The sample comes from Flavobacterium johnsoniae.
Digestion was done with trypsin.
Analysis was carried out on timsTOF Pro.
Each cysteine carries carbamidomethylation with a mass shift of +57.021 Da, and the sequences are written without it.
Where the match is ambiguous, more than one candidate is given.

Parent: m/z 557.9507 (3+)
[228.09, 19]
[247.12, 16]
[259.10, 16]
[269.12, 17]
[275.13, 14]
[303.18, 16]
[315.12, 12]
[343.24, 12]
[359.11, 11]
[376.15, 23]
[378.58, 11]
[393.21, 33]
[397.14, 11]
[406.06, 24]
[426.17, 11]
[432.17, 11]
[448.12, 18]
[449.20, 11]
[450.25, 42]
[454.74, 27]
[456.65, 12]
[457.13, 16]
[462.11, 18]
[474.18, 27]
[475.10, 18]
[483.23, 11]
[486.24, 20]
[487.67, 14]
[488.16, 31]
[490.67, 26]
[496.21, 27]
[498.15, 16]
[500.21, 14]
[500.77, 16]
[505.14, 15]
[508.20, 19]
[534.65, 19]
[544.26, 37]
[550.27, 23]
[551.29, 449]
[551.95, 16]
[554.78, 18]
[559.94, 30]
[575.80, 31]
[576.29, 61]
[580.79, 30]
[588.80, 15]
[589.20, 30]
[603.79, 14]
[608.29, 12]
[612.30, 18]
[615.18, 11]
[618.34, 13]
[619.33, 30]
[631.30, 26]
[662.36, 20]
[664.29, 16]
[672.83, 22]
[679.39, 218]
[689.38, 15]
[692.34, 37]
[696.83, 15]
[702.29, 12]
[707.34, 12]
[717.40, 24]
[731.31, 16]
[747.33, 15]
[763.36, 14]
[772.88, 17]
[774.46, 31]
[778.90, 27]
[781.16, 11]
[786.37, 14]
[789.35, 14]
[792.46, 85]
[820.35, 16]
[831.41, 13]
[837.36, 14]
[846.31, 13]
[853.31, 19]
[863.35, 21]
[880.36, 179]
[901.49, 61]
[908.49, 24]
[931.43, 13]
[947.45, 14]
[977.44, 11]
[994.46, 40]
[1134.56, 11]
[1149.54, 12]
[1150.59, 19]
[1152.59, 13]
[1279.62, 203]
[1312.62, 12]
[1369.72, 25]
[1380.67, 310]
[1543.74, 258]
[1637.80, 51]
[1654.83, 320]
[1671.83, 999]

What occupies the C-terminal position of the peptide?
Arginine [R].

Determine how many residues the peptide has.
14 residues in total.

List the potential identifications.
KYTENEDIKTFAGR (99%)

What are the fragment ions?
303.18 [y3], 393.21 [b3], 432.17 [b7-17(2+)], 450.25 [y4], 488.16 [int. ENED], 508.20 [int. YTEN], 551.29 [y5], 551.95 [precursor-18(3+)], 575.80 [y10(2+)], 631.30 [y11-18(2+)], 662.36 [y6-17], 679.39 [y6], 747.33 [b6-18], 763.36 [y13-18(2+)], 774.46 [y7-18], 792.46 [y7], 863.35 [b7-17], 880.36 [b7], 1150.59 [y10], 1279.62 [y11], 1380.67 [y12], 1543.74 [y13], 1671.83 [precursor]

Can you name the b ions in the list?
b3 and b7.

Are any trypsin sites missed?
No cut occurred after K1 and K9, so the count is 2.

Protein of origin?
YaiO beta-barrel domain-containing protein (Fjoh_3923, A5FCY8), residues 53 to 66.